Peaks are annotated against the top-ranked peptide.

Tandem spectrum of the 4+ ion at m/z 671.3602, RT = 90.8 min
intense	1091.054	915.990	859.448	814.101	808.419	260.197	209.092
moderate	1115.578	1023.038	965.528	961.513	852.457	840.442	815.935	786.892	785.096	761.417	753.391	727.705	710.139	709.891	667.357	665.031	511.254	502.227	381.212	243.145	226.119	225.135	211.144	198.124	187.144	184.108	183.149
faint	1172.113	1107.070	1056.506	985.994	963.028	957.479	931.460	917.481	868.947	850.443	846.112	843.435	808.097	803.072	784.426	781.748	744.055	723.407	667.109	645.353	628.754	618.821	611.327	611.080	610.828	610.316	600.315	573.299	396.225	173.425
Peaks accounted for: 814.101 -> y22+++, 260.197 -> y2, 859.448 -> y15++, 808.419 -> b22+++, 915.990 -> y16++, 1115.578 -> y20++, 226.119 -> b2-NH3, 381.212 -> y6++, 815.935 -> y14++, 1023.038 -> y18++, 502.227 -> internal DTRE, 183.149 -> internal PL-CO, 852.457 -> b8, 243.145 -> b2, 961.513 -> b18++, 761.417 -> y6, 753.391 -> b7, 511.254 -> internal PLGQD, 667.357 -> p-NH3++++ isotope, 225.135 -> b2-H2O, 211.144 -> internal PL, 611.327 -> y22++++ 2nd isotope, 610.316 -> b12-NH3++, 667.109 -> p-NH3++++, 781.748 -> y21+++, 610.828 -> y22++++, 611.080 -> y22++++ isotope, 1172.113 -> y21++, 396.225 -> internal PLGQ, 850.443 -> y15-H2O++, 744.055 -> y20+++, 1107.070 -> y20-NH3++, 573.299 -> y15+++, 846.112 -> b23+++
Best match: NKPLGQDVISPSRFPGIDTREDLK (very high)
Modifications: none; Formula: C117H192N34O38; Theoretical neutral mass: 2681.4137 Da; Error: -0.7 ppm; Source protein: Glutamate synthase-related protein (WMQ36_09415, A0ABV1D7V6); Taxon: Enterocloster hominis; Measured neutral mass: 2681.412 Da; Order not fixed by the main ion series: N1-K2, G5-Q6, P11-D18, T19-D22

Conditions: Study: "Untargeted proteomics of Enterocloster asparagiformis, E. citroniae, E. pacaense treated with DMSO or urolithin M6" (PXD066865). Experimental condition: material: cell lysate; treatment: vehicle (DMSO); time: 4 h. Enzyme: trypsin. The instrument was Orbitrap Fusion.